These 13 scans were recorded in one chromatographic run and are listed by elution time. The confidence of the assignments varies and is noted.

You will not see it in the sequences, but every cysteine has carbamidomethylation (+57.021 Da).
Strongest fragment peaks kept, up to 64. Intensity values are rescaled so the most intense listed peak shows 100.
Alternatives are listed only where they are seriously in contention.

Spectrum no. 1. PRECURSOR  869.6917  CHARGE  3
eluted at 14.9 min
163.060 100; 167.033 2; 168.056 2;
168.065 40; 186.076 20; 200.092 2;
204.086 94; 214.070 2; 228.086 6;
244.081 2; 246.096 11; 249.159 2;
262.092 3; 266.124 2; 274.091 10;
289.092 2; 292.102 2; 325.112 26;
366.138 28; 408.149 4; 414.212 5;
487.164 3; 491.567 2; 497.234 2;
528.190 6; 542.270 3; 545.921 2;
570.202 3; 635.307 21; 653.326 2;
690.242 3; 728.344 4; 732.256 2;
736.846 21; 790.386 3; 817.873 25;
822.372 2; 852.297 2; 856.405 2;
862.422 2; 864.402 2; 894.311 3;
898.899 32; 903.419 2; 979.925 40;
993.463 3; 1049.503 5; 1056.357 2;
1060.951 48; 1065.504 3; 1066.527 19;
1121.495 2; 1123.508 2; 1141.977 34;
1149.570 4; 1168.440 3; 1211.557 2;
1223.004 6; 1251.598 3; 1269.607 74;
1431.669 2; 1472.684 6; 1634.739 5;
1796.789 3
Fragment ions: 653.33 y5+, 790.39 y6+ +H, 414.21 b3+ +YIH, 542.27 b4+ +Q, 635.31 y5-H2O+, 249.16 a2+, 168.07 HexNAc-2H2O oxonium, 186.08 HexNAc-H2O oxonium, 204.09 HexNAc oxonium, 366.14 HexHexNAc oxonium, 491.57 Y2+++, 528.19 Hex2HexNAc oxonium, 736.85 Y2++, 817.87 Y3++, 898.90 Y4++, 979.93 Y5++, 1066.53 Y0+, 1269.61 Y1+, 1472.68 Y2+, 1634.74 Y3+, 1796.79 Y4+, 266.12 internal-HQ
Proposed sequence: YIHQNYTK carrying about 1541 Da of N-glycan of unsettled composition
Certainty: 90%
Other contenders: n/a

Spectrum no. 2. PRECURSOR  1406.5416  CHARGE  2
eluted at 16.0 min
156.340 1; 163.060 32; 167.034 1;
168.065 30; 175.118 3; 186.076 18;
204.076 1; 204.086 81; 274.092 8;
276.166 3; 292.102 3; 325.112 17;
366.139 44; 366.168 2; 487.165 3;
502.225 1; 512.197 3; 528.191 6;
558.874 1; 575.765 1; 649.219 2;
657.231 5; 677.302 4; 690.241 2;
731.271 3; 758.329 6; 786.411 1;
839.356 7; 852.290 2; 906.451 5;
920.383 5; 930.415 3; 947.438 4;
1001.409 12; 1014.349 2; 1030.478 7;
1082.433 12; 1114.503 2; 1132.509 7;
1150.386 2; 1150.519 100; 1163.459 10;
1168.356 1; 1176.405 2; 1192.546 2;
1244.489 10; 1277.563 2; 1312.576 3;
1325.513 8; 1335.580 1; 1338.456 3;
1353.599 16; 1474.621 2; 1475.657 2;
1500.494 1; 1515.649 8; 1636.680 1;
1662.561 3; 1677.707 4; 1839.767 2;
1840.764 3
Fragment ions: 175.12 y1+ +R, 276.17 y2+ +T, 502.23 y4-NH3+, 168.07 HexNAc-2H2O oxonium, 186.08 HexNAc-H2O oxonium, 204.09 HexNAc oxonium, 366.14 HexHexNAc oxonium, 528.19 Hex2HexNAc oxonium, 575.77 Y1++, 677.30 Y2++, 758.33 Y3++, 839.36 Y4++, 920.38 Y5++, 947.44 Y0+, 1150.52 Y1+, 1353.60 Y2+, 1515.65 Y3+, 1677.71 Y4+, 1839.77 Y5+, 1840.76 Y5+ 13C
Proposed sequence: EDALNETR, glycosylated (about 1865 Da of glycan, composition uncertain)
Certainty: 90%
Other contenders: n/a

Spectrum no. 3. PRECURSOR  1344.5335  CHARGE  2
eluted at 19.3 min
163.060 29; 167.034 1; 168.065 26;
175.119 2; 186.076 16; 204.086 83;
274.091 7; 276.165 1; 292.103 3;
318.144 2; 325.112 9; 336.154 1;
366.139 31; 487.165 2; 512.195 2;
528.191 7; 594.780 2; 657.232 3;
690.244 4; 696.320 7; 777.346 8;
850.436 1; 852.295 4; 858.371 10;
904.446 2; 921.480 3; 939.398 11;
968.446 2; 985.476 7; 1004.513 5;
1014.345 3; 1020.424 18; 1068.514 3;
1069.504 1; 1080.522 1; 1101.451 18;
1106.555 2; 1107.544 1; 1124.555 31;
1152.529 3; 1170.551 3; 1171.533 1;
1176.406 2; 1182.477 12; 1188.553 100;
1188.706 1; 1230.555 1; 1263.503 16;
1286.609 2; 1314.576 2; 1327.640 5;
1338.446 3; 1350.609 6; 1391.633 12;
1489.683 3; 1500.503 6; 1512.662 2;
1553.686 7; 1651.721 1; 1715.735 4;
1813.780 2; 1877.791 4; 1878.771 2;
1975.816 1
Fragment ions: 175.12 y1+ +R, 276.17 y2+ +T, 336.15 b3+ +STF, 318.14 b3-H2O+, 168.07 HexNAc-2H2O oxonium, 186.08 HexNAc-H2O oxonium, 204.09 HexNAc oxonium, 366.14 HexHexNAc oxonium, 528.19 Hex2HexNAc oxonium, 594.78 Y1++, 696.32 Y2++, 777.35 Y3++, 858.37 Y4++, 939.40 Y5++, 985.48 Y0+, 1188.55 Y1+, 1391.63 Y2+, 1553.69 Y3+, 1715.74 Y4+, 1877.79 Y5+
Proposed sequence: STFINM[Oxidation]TR carrying about 1703 Da of N-glycan of unsettled composition
Certainty: 90%
Other contenders: n/a

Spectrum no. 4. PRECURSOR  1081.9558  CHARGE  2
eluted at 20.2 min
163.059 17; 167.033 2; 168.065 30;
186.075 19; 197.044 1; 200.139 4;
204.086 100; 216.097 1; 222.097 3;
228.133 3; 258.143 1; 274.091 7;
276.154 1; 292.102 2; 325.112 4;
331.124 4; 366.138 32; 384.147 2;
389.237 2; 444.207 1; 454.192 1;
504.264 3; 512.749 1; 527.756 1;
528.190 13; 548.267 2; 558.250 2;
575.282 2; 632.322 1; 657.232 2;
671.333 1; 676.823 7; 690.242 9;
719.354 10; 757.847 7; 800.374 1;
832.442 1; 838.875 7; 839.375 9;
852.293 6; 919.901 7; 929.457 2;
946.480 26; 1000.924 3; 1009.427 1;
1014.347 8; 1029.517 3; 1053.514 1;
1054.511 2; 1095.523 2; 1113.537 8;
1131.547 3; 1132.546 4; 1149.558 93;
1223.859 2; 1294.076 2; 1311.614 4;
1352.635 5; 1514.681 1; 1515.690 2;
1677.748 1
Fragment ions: 276.15 y2+ +EK, 389.24 y3+ +L, 504.26 y4+ +D, 632.32 y5+ +Q, 719.35 y6+ +S, 832.44 y7+ +I, 228.13 b2+ +NI, 558.25 b5+ +SQD, 671.33 b6+ +L, 800.37 b7+ +E, 258.14 y2-H2O+, 200.14 a2+, 168.07 HexNAc-2H2O oxonium, 186.08 HexNAc-H2O oxonium, 204.09 HexNAc oxonium, 366.14 HexHexNAc oxonium, 528.19 Hex2HexNAc oxonium, 575.28 Y1++, 676.82 Y2++, 757.85 Y3++, 838.88 Y4++, 919.90 Y5++, 946.48 Y0+, 1149.56 Y1+, 1352.64 Y2+, 1514.68 Y3+, 216.10 internal-SQ, 331.12 internal-SQD, 444.21 internal-ISQD, 839.38 Y4++ 13C, 1515.69 Y3+ 13C
Proposed sequence: NISQDLEK, glycosylated (about 1216 Da of glycan, composition uncertain)
Certainty: 90%
Other contenders: n/a

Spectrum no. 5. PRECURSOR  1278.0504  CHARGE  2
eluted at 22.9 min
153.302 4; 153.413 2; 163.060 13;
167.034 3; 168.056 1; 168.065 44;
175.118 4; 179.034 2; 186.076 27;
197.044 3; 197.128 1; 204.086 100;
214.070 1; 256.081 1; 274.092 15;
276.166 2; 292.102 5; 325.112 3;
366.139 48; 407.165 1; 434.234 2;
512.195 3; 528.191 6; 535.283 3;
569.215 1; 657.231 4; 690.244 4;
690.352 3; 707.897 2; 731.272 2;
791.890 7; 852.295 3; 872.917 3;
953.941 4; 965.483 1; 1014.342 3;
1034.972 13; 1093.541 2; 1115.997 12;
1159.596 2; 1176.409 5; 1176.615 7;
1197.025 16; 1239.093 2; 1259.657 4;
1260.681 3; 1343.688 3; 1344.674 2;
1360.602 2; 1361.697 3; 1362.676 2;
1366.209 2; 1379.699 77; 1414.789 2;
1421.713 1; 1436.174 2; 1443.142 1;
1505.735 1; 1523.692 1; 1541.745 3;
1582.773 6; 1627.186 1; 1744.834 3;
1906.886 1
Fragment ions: 175.12 y1+ +R, 276.17 y2+ +T, 434.23 y4+ +SA, 535.28 y5+ +T, 197.13 b2-H2O+, 168.07 HexNAc-2H2O oxonium, 186.08 HexNAc-H2O oxonium, 204.09 HexNAc oxonium, 366.14 HexHexNAc oxonium, 528.19 Hex2HexNAc oxonium, 690.35 Y1++, 791.89 Y2++, 872.92 Y3++, 953.94 Y4++, 1034.97 Y5++, 1176.62 Y0+, 1379.70 Y1+, 1582.77 Y2+, 1744.83 Y3+, 1906.89 Y4+
Proposed sequence: LTAENITSATR with an N-glycan of about 1378 Da, composition not settled
Certainty: 90%
Other contenders: n/a

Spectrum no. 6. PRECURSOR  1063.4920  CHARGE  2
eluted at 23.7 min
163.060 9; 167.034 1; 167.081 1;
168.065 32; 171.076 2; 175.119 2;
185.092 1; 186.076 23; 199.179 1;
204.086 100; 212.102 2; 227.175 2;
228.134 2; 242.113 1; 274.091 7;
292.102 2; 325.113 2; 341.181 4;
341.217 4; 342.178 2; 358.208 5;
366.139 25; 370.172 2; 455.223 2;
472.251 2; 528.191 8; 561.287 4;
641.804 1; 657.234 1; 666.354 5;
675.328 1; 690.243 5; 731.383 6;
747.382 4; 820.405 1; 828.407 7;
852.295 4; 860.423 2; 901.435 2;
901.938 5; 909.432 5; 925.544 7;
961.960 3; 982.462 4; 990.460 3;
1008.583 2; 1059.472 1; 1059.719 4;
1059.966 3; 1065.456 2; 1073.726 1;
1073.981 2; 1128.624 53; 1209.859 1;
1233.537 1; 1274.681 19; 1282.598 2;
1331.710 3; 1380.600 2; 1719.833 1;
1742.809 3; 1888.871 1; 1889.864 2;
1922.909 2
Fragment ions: 358.21 y3+ +PNK, 472.25 y4+ +N, 227.18 b2+ +LL, 341.22 b3+ +N, 341.18 y3-NH3+, 455.22 y4-NH3+, 199.18 a2+, 168.07 HexNAc-2H2O oxonium, 186.08 HexNAc-H2O oxonium, 204.09 HexNAc oxonium, 366.14 HexHexNAc oxonium, 528.19 Hex2HexNAc oxonium, 666.35 Y2++, 747.38 Y3++, 828.41 Y4++, 909.43 Y5++, 925.54 Y0+, 1128.62 Y1+, 1274.68 Y1+Fuc+, 1331.71 Y2+, 212.10 internal-NP, 228.13 internal-LN, 342.18 internal-NIN
Proposed sequence: LLNINPNK, glycosylated (about 1200 Da of glycan, composition uncertain)
Certainty: 90%
Other contenders: n/a

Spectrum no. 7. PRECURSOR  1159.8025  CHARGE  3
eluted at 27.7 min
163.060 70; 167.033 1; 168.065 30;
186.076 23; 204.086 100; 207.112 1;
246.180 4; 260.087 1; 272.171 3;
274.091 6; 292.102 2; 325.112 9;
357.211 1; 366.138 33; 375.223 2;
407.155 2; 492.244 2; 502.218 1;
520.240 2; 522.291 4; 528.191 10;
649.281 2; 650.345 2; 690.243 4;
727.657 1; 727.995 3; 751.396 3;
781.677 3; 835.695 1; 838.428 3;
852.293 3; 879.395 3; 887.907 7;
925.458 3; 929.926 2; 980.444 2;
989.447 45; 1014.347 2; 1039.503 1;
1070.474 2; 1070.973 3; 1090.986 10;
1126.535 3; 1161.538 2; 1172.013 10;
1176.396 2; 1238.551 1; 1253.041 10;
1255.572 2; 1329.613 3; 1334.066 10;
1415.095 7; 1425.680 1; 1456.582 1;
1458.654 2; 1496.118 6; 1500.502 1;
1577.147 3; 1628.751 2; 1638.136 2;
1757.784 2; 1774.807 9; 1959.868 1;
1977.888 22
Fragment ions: 246.18 y2+ +VK, 375.22 y3+ +E, 522.29 y4+ +F, 650.35 y5+ +Q, 751.40 y6+ +T, 838.43 y7+ +S, 925.46 y8+ +S, 1039.50 y9+ +N, 1126.54 y10+ +S, 1255.57 y11+ +E, 1425.68 y13+ +GL, 407.16 b4+, 520.24 b5+ +L, 649.28 b6+ +E, 357.21 y3-H2O+, 1238.55 y11-NH3+, 207.11 a2+, 492.24 a5+, 168.07 HexNAc-2H2O oxonium, 186.08 HexNAc-H2O oxonium, 204.09 HexNAc oxonium, 366.14 HexHexNAc oxonium, 528.19 Hex2HexNAc oxonium, 727.66 Y2+++, 781.68 Y3+++, 835.70 Y4+++, 887.91 Y0++, 989.45 Y1++, 1090.99 Y2++, 1172.01 Y3++, 1253.04 Y4++, 1334.07 Y5++, 1774.81 Y0+, 1977.89 Y1+, 260.09 internal-SDG, 728.00 Y2+++ 13C
Proposed sequence: FSDGLESNSSTQFEVK with an N-glycan of about 1703 Da, composition not settled
Certainty: 90%
Other contenders: n/a

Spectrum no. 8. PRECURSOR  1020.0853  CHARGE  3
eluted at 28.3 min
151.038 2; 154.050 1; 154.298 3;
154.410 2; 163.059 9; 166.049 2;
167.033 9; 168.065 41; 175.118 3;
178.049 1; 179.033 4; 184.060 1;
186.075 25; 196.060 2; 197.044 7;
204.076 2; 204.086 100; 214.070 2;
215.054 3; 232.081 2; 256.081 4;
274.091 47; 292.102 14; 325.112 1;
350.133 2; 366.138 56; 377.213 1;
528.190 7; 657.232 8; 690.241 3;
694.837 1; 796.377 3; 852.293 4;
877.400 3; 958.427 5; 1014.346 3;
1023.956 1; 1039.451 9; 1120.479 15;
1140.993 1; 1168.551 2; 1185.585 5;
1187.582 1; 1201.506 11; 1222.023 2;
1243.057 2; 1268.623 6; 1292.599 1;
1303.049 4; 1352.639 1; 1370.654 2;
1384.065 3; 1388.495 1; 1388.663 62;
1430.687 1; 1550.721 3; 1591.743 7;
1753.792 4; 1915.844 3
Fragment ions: 175.12 y1+ +R, 377.21 y3+ +TT, 350.13 b3+ +GEY, 168.07 HexNAc-2H2O oxonium, 186.08 HexNAc-H2O oxonium, 204.09 HexNAc oxonium, 274.09 NeuAc-H2O oxonium, 292.10 NeuAc oxonium, 366.14 HexHexNAc oxonium, 528.19 Hex2HexNAc oxonium, 657.23 HexHexNAcNeuAc oxonium, 694.84 Y1++, 796.38 Y2++, 877.40 Y3++, 958.43 Y4++, 1039.45 Y5++, 1185.59 Y0+, 1388.66 Y1+, 1591.74 Y2+, 1753.79 Y3+, 1915.84 Y4+
Proposed sequence: GEYFVN[Glycan:HexNAc3Hex6NeuAc1]VTTR
Certainty: 90%
Other contenders: n/a

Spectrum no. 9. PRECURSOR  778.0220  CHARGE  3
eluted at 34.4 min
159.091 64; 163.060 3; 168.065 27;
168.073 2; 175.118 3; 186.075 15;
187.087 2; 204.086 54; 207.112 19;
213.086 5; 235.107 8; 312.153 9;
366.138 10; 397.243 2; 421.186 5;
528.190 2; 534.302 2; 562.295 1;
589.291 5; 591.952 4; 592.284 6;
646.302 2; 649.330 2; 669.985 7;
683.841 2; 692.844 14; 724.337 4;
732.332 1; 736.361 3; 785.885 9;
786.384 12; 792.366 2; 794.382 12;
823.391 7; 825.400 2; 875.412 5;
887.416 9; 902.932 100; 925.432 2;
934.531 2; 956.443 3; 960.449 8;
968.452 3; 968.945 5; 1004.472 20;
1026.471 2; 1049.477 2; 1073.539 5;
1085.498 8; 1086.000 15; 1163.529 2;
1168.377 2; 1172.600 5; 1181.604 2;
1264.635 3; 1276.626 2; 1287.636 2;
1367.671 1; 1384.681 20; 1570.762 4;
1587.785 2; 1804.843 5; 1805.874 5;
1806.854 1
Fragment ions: 175.12 y1+ +R, 1181.60 y10+, 1367.67 y11+ +W, 235.11 b2+ +AY, 421.19 b3+ +W, 732.33 b6+ +PDV, 207.11 a2+, 168.07 HexNAc-2H2O oxonium, 186.08 HexNAc-H2O oxonium, 204.09 HexNAc oxonium, 366.14 HexHexNAc oxonium, 528.19 Hex2HexNAc oxonium, 669.99 Y2+++, 902.93 Y1++, 1004.47 Y2++, 1085.50 Y3++, 1804.84 Y1+, 213.09 internal-PD, 312.15 internal-PDV, 562.30 internal-PDVIH, 649.33 internal-PDVIHS, 159.09 immonium W, 1086.00 Y3++ 13C
Proposed sequence: AYWPDVIHSFPN[Glycan:HexNAc2Hex2]R
Certainty: 90%
Other contenders: n/a

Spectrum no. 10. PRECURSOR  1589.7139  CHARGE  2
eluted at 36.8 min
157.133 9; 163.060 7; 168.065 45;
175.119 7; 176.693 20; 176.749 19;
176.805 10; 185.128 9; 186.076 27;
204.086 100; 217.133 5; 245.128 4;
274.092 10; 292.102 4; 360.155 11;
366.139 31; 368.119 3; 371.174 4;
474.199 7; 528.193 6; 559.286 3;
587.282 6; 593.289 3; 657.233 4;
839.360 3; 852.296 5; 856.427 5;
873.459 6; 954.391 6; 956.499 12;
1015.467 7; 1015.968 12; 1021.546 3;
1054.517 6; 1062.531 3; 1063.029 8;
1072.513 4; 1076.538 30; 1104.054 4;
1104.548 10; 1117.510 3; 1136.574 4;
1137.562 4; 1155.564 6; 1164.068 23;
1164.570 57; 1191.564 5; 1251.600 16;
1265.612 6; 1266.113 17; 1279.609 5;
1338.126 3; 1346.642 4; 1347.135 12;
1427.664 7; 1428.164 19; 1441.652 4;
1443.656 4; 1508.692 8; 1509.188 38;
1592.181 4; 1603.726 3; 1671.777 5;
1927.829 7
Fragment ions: 175.12 y1+ +R, 873.46 y7+, 185.13 b2+ +AL, 1021.55 b9+, 1136.57 b10+ +D, 1251.60 b11+ +D, 1508.69 b13+ +PC, 856.43 y7-NH3+, 157.13 a2+, 168.07 HexNAc-2H2O oxonium, 186.08 HexNAc-H2O oxonium, 204.09 HexNAc oxonium, 366.14 HexHexNAc oxonium, 528.19 Hex2HexNAc oxonium, 1062.53 Y0++, 1164.07 Y1++, 1265.61 Y2++, 1346.64 Y3++, 1427.66 Y4++, 217.13 internal-PF-CO, 245.13 internal-PF, 360.16 internal-PFD, 368.12 internal-HDD, 371.17 internal-PCL, 474.20 internal-PFDN, 587.28 internal-PFDNL, 1063.03 Y0++ 13C, 1164.57 Y1++ 13C, 1266.11 Y2++ 13C, 1428.16 Y4++ 13C
Proposed sequence: ALLPFDNLHDDPCLLTNR, glycosylated (about 1054 Da of glycan, composition uncertain)
Certainty: 90%
Other contenders: n/a

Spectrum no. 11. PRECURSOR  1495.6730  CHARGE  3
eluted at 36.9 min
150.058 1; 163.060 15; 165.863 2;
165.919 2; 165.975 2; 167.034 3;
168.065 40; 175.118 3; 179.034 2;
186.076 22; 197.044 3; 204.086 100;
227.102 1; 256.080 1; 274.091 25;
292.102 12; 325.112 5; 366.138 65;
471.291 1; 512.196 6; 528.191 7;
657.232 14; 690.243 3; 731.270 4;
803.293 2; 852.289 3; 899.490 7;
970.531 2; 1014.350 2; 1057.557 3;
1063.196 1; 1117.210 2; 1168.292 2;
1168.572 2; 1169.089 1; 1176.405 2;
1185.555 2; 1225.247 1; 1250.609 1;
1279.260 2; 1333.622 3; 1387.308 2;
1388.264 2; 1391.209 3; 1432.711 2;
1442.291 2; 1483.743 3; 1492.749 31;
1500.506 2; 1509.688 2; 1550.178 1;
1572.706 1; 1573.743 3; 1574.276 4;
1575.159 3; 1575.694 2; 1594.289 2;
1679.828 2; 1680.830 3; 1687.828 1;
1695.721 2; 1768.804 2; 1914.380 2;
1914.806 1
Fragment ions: none made
Proposed sequence: no reliable match

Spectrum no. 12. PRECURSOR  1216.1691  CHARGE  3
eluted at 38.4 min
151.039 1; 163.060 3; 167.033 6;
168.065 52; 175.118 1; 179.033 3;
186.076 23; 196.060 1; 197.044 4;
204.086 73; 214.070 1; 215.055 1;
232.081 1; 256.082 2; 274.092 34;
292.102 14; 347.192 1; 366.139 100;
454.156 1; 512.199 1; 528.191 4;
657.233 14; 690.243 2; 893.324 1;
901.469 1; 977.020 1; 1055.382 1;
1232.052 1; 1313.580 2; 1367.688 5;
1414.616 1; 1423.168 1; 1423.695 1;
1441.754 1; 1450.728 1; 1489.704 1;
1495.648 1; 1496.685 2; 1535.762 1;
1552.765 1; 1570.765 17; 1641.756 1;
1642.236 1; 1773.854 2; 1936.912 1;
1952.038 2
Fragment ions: none made
Proposed sequence: no reliable match

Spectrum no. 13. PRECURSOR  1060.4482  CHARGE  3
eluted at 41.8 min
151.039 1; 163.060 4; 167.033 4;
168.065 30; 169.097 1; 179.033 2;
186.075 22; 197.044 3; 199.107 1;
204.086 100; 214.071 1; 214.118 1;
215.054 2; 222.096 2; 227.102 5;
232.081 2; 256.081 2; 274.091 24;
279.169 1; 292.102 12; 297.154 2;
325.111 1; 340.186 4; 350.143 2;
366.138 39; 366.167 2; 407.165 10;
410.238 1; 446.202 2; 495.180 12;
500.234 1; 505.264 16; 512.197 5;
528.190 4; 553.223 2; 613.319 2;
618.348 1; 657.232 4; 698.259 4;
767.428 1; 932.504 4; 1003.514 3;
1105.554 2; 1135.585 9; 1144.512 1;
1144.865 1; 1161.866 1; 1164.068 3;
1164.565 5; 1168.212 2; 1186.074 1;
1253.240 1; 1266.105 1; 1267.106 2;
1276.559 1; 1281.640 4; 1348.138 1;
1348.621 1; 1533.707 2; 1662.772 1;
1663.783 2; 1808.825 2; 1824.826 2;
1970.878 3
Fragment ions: 279.17 y2+ +IF, 505.26 y4+ +PE, 618.35 y5+ +L, 214.12 b2+ +NV, 767.43 b7+, 297.15 b3-H2O+, 410.24 b4-H2O+, 168.07 HexNAc-2H2O oxonium, 186.08 HexNAc-H2O oxonium, 204.09 HexNAc oxonium, 274.09 NeuAc-H2O oxonium, 292.10 NeuAc oxonium, 366.14 HexHexNAc oxonium, 512.20 HexHexNAcFuc oxonium, 528.19 Hex2HexNAc oxonium, 657.23 HexHexNAcNeuAc oxonium, 932.50 Y0+, 1135.59 Y1+, 1281.64 Y1+Fuc+, 1662.77 Y4+, 1824.83 Y5+, 199.11 internal-PE-CO, 227.10 internal-PE, 340.19 internal-LPE, 1663.78 Y4+ 13C
Proposed sequence: NVTLPEIF plus an N-glycan near 2247 Da; its composition is open
Certainty: 90%
Other contenders: n/a

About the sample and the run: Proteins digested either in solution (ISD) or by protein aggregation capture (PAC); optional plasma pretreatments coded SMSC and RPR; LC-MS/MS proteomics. The protease here was trypsin. Fragmentation: HCD.